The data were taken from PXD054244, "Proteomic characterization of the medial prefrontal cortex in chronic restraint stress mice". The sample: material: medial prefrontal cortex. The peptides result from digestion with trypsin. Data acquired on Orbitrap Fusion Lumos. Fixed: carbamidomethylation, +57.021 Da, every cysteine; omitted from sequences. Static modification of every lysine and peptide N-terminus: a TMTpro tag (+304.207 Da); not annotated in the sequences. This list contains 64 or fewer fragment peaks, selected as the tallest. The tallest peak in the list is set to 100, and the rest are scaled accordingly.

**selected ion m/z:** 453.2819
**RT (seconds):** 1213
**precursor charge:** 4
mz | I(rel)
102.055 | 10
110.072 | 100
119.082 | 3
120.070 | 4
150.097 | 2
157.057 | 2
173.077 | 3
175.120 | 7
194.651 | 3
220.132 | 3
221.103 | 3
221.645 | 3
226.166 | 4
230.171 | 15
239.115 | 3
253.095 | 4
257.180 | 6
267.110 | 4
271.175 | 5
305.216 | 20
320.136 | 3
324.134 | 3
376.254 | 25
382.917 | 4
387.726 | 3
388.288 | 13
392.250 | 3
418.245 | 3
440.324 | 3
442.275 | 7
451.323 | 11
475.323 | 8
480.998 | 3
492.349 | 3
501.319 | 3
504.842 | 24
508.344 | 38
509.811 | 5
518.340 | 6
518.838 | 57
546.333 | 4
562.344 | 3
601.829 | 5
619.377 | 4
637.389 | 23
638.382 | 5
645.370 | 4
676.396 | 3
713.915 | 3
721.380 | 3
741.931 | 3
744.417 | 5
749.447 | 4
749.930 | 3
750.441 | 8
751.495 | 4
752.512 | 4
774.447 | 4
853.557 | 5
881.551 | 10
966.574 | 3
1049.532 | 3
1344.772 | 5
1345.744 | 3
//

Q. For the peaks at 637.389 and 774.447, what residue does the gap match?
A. For a gap of 137.058, the match is histidine (H), with residue mass 137.059.

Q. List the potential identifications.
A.
* AVKEHEGK [0.99]

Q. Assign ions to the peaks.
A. 102.055 immonium E; 110.072 immonium H; 226.166 y1(2+); 239.115 EH-CO internal; 267.110 EH internal; 305.216 intact tag; 324.134 HEG internal; 376.254 b1; 387.726 y4(2+); 451.323 y1; 475.323 b2; 508.344 y2; 518.838 b4(2+); 619.377 y3-H2O; 637.389 y3; 774.447 y4

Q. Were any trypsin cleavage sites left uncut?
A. 1; cleavage was missed after K3.

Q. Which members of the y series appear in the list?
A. y1, y2, y3 and y4.

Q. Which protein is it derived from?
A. Thioredoxin domain-containing protein 17 (Txndc17, Q9CQM5), residues 18 to 25.